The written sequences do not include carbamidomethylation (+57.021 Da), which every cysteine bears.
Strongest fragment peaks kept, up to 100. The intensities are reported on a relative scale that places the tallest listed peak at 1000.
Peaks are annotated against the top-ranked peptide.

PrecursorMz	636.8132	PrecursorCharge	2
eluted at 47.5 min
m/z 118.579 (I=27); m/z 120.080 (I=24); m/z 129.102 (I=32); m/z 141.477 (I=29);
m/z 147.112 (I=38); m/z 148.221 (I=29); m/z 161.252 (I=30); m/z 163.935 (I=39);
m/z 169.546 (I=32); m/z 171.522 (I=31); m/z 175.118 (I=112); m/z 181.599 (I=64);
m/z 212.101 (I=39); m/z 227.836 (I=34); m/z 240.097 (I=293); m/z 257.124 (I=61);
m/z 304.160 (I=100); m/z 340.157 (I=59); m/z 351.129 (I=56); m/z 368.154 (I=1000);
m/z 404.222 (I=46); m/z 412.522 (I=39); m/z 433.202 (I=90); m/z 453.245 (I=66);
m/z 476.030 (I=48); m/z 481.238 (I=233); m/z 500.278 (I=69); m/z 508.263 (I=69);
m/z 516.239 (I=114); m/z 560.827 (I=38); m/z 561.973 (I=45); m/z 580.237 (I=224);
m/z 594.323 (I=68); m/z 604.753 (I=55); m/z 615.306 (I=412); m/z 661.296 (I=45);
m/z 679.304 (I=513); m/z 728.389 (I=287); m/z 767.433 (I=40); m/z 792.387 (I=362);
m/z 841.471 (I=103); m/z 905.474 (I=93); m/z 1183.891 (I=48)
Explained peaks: 368.154 b3 | 679.304 y5 | 615.306 y5-CH4SO | 792.387 y6 | 240.097 b2 | 728.389 y6-CH4SO | 481.238 b4 | 580.237 y4 | 516.239 y4-CH4SO | 175.118 y1 | 841.471 y7-CH4SO | 304.160 y2 | 905.474 y7 | 433.202 y3 | 508.263 y8-H2O 2+ | 594.323 b5 | 453.245 a4 | 257.124 internal-QQ | 340.157 y5 2+ | 351.129 b3-NH3 | 661.296 y5-H2O | 212.101 a2
Leading candidate: [Gln->pyro-Glu]-QQQLIVM[Oxidation]EER - almost certain
Monoisotopic mass: 1271.6180 Da
Error: -4.8 ppm
Intensity explained: 84%
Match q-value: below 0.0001

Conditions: Enzyme used for proteolysis: trypsin. How were the spectra acquired? On Orbitrap Fusion Lumos, using HCD.